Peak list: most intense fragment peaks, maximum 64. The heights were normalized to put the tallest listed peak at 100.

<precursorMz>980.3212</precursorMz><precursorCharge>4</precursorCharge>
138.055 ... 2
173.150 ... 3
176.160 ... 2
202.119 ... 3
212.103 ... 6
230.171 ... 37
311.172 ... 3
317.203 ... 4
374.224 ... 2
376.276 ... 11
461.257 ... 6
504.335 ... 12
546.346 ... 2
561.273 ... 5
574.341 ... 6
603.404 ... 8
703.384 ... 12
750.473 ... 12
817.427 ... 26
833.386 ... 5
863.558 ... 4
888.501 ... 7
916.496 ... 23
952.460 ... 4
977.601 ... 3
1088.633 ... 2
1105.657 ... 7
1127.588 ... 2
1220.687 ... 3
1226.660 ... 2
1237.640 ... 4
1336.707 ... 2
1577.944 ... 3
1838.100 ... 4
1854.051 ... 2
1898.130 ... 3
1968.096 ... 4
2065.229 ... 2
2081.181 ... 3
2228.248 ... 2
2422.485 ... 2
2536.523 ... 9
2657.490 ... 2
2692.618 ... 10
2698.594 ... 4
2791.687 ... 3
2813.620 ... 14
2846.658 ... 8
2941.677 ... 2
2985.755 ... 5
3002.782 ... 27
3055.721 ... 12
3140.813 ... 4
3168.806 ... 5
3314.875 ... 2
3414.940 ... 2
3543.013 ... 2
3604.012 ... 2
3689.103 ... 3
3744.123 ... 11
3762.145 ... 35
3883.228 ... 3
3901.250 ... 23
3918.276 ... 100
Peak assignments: 376.28 (y1), 504.34 (y2), 603.40 (y3), 750.47 (y4), 863.56 (y5), 977.60 (y6), 1105.66 (y7), 1220.69 (y8), 1577.94 (y9), 1838.10 (y11), 2065.23 (y13), 2422.49 (y14), 2536.52 (y15), 2692.62 (y17), 2791.69 (y18), 3002.78 (y20), 317.20 (b1), 374.22 (b2), 461.26 (b3), 574.34 (b4), 703.38 (b5), 817.43 (b6), 916.50 (b7), 1127.59 (b9), 1226.66 (b10), 1854.05 (b14), 1968.10 (b15), 2081.18 (b16), 2228.25 (b17), 2698.59 (b19), 2813.62 (b20), 2941.68 (b21), 3055.72 (b22), 3168.81 (b23), 3414.94 (b25), 3543.01 (b26), 1088.63 (y7-NH3), 2985.76 (y20-NH3), 546.35 (a4), 888.50 (a7), 3140.81 (a23), 3918.28 (precursor), 212.10 (internal-PN), 311.17 (internal-NVP), 230.17 (cleaved tag)
Top candidate: [TMT6plex]-SGSLENVPNVGVNK[TMT6plex]NIFLK[TMT6plex]DQNIFVQK[TMT6plex]
Match confidence: 99%
Competing matches: none found
PTMs: a TMT 6/10/11-plex tag on the N-terminus, a TMT 6/10/11-plex tag on K14, a TMT 6/10/11-plex tag on K19 and a TMT 6/10/11-plex tag on K27; Chemical formula: C166[13C]16H297N41[15N]4O49; Intensity explained: 78%; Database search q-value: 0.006; Protein: Biliverdin reductase A (BLVRA, P53004); Position in protein: 235-261; Species: Homo sapiens

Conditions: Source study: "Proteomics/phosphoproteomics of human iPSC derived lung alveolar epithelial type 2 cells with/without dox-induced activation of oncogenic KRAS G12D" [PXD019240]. Derived from Homo sapiens. Experimental condition: strain: iPSC line with NKX2-1 GFP and SFTPC tdTomato reporters; material: iPSC-derived alveolar epithelial type 2 cells; genotype: doxycycline-inducible KRAS G12D in AAVS1; extract: whole proteome; tmt mix: doxycycline vs vehicle. The peptides result from digestion with trypsin. Instrument for these spectra: Q Exactive HF-X. Fragment m/z values are singly charged equivalents where a charge could be assigned, and as recorded otherwise.